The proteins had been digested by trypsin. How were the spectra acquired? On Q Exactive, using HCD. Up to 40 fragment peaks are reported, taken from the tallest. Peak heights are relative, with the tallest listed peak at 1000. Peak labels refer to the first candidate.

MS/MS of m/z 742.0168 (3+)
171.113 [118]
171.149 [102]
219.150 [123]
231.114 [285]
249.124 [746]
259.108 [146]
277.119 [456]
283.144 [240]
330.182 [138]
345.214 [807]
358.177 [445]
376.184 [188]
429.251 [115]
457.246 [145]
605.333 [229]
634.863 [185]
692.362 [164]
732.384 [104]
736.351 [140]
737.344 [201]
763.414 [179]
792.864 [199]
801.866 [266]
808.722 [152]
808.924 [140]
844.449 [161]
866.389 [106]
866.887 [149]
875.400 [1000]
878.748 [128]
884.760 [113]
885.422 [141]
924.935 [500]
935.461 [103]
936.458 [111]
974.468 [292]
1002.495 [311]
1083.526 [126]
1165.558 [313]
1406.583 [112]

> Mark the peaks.
mz,ion
345.214,y3 +PTK
605.333,y5 +PY
692.362,y6 +S
1002.495,y8 +FY
1165.558,y9 +Y
737.344,y12^2 +GNH
801.866,y13^2 +E
875.400,y14^2 +F
924.935,y15^2 +V
974.468,y16^2 +V
277.119,b2 +Q(deam)F
376.184,b3 +V
792.864,y13-H2O^2
866.389,y14-H2O^2
866.887,y14-NH3^2
259.108,b2-H2O
358.177,b3-H2O
457.246,b4-H2O
249.124,a2

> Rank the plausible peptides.
Q(deam)FVVFEGNHYFYSPYPTK (secure, 99%)

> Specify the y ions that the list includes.
y3, y5, y6, y8, y9, y12, y13, y14, y15 and y16.